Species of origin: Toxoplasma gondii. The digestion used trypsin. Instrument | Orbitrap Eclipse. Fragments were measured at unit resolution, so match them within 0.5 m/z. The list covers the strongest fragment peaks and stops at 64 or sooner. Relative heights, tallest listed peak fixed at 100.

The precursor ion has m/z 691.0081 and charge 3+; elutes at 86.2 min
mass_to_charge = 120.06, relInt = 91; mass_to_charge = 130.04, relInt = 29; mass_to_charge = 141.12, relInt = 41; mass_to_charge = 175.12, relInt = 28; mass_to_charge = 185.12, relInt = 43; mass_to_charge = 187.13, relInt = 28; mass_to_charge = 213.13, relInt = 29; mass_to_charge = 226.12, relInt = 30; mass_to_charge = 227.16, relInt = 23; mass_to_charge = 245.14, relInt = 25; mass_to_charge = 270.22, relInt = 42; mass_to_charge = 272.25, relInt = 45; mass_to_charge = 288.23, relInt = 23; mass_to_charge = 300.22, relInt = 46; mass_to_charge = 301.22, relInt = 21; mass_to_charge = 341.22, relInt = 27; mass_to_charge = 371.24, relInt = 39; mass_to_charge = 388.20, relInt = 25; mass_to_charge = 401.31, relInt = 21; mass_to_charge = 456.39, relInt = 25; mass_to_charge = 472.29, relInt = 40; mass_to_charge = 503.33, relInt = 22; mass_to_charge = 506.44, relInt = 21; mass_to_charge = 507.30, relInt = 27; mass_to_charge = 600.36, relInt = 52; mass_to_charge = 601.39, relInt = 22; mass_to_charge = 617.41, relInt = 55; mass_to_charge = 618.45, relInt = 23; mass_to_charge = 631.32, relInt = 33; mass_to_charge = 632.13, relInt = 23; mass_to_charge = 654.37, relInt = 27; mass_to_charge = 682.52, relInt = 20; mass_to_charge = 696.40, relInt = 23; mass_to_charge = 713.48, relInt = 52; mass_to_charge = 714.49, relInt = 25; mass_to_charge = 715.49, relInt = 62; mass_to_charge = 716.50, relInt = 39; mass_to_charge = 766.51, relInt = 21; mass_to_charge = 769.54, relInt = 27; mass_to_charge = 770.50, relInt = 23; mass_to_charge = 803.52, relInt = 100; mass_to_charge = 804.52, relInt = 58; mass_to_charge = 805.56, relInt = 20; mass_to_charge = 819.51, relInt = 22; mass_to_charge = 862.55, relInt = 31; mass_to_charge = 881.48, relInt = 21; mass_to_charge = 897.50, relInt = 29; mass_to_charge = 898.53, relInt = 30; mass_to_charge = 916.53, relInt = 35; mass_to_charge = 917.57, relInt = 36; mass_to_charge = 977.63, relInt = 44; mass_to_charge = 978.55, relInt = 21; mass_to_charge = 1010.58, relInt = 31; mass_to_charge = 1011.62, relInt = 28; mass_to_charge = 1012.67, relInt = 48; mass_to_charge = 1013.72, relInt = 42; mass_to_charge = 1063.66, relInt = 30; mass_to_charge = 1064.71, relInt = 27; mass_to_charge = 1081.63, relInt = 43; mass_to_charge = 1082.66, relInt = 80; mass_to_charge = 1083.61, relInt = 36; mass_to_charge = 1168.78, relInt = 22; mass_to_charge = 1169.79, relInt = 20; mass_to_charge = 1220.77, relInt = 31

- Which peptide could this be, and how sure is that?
  FQM(ox)SWSPQFLSVNGLASR (confident)

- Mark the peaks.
  803.52: y8; 120.06: Imm-F; 804.52: y8 isotope; 617.41: y6; 916.53: y9; 898.53: y16^2; 1063.66: y10; 175.12: y1; 245.14: y2-17; 618.45: y6 isotope; 696.40: b5; 503.33: y5

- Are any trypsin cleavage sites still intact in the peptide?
  None present.

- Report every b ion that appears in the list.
  b5.

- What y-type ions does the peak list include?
  y1, y5, y6, y8, y9, y10 and y16.